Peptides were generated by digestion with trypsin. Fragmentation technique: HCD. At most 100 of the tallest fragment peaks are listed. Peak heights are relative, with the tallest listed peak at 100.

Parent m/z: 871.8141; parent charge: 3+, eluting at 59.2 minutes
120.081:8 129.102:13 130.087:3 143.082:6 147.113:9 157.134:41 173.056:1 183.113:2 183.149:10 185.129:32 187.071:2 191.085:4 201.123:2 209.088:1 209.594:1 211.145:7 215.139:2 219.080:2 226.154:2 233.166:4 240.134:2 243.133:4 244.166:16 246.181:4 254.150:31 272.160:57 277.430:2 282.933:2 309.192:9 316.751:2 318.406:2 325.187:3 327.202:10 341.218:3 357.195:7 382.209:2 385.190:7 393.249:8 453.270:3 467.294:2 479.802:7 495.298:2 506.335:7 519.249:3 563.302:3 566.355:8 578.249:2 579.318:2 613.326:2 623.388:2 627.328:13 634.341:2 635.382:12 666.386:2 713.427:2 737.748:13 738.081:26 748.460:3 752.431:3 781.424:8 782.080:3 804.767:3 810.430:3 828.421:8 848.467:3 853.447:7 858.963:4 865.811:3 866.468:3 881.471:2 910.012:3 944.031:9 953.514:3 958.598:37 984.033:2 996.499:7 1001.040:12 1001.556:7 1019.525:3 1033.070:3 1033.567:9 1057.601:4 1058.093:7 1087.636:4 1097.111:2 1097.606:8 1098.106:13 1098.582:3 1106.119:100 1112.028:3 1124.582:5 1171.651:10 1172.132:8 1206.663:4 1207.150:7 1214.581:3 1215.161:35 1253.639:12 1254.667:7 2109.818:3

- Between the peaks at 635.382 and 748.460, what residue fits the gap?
  The gap equals 113.078 and corresponds to leucine or isoleucine (L/I), which has a residue mass of 113.084.

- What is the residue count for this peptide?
  23 amino acid residues.

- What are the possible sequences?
  ALSMPLNGLKEEDKEPLIELFVK, probability 99%

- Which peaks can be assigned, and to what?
  120.081: imm F, 129.102: y1-H2O, 130.087: y1-NH3, 147.113: y1, 157.134: a2, 183.113: LS-H2O internal, 183.149: PL-CO internal, 185.129: b2, 191.085: SM-CO internal, 201.123: LS internal, 211.145: PL internal, 215.139: IE-CO internal, 219.080: SM internal, 243.133: IE internal, 244.166: a3, 246.181: y2, 254.150: b3-H2O, 272.160: b3, 325.187: PLN internal, 382.209: PLNG internal, 385.190: b4-H2O, 393.249: y3, 453.270: EPLI internal, 479.802: y8++, 506.335: y4, 566.355: PLIEL internal, 623.388: PLNGLK internal, 635.382: y5, 713.427: PLIELF internal, 748.460: y6, 781.424: y20+++, 828.421: b15++, 865.811: prec-H2O+++, 944.031: y16++, 958.598: y8, 1001.040: y17++, 1057.601: y18++, 1058.093: y18++ 13C, 1087.636: y9, 1097.111: y19-H2O++, 1097.606: y19-NH3++, 1098.106: y19-NH3++ 13C, 1106.119: y19++, 1215.161: y21++